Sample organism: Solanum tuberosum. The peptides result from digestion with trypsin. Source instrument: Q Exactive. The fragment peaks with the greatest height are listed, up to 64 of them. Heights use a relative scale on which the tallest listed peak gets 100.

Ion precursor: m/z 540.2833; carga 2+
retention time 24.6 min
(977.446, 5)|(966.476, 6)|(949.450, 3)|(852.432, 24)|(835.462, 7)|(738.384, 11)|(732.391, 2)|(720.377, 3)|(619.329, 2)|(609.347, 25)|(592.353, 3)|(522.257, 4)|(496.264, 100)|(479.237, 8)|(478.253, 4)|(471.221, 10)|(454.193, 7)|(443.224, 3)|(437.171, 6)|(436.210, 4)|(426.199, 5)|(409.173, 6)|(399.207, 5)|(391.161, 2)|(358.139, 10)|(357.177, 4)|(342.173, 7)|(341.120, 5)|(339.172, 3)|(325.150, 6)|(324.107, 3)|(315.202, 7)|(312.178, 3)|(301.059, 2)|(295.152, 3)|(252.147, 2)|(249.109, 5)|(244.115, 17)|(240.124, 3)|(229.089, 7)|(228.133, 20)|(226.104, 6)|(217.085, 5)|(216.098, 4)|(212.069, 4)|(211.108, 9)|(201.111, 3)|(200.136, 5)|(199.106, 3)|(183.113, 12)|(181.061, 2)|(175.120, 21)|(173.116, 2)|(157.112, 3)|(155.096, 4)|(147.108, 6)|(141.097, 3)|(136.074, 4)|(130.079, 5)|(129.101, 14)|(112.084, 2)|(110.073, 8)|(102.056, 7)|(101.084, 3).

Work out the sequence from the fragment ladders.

With a charge of 2+, the precursor at m/z 540.2833 amounts to 1078.552 Da as a neutral molecule.

From a start of water plus a proton (19.018), the y ions read from the C-terminal end:
y1 175.120: +156.102 = R
y2 312.178: +137.058 = H
y3 399.207: +87.029 = S
y4 496.264: +97.057 = P
y5 609.347: +113.083 = L/I
y6 738.384: +129.037 = E
y7 852.432: +114.048 = N
y8 966.476: +114.044 = N
Last y -> MH+ (whole peptide): 113.08 = L/I

Stepping through the b ions from the N-terminus, beginning from a proton (1.007):
b2 228.133: +227.126 = maybe A + R, or L/I + N, or Q + V; order not shown
b3 342.173: +114.040 = N
b4 471.221: +129.048 = E

The peptide comes out as LNNEIPSHR, calculated mass 1078.552 Da. Caveat: nothing in these steps tells L from I.

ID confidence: 99%
Annotated peaks: 102.056 -> E immonium, 110.073 -> H immonium, 175.120 -> y(1), 200.136 -> a(2), 211.108 -> b(2)-NH3, 228.133 -> b(2), 240.124 -> y(4)-NH3(2+), 295.152 -> y(2)-NH3, 312.178 -> y(2), 325.150 -> b(3)-NH3, 342.173 -> b(3), 357.177 -> internal NEI, 399.207 -> y(3), 443.224 -> a(4), 454.193 -> b(4)-NH3, 471.221 -> b(4), 478.253 -> y(4)-H2O, 479.237 -> y(4)-NH3, 496.264 -> y(4), 609.347 -> y(5), 720.377 -> y(6)-H2O, 738.384 -> y(6), 852.432 -> y(7), 949.450 -> y(8)-NH3, 966.476 -> y(8)